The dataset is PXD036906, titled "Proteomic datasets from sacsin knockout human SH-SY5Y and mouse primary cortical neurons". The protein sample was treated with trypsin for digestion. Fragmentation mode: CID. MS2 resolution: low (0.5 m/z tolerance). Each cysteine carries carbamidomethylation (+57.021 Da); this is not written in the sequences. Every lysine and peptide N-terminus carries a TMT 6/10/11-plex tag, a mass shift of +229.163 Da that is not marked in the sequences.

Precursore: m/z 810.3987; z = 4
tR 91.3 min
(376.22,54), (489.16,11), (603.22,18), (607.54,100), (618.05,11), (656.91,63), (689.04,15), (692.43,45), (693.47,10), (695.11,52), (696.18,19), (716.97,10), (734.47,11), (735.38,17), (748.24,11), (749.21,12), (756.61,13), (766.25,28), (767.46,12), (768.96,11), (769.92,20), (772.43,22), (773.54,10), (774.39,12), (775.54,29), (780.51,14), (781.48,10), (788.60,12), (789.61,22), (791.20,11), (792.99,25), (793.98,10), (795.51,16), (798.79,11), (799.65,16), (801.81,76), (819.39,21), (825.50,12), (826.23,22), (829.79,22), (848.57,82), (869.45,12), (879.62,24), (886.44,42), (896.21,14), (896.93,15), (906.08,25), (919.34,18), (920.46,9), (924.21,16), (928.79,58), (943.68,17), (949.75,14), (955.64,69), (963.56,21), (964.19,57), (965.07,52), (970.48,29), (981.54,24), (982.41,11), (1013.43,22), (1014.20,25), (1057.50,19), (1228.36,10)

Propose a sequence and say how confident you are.
CAYAPSGNYVACGGLDNICSIYNLK (secure, 99%)

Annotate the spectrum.
- 848.57: y13++
- 656.91: b10++
- 928.79: y14++
- 964.19: y15++
- 376.22: y1
- 695.11: b4
- 692.43: b11++
- 766.25: y4
- 879.62: y5
- 1013.43: y16++
- 772.43: b12++
- 696.18: b4 13C
- 603.22: y3
- 943.68: b16++
- 774.39: b5-H2O
- 489.16: y2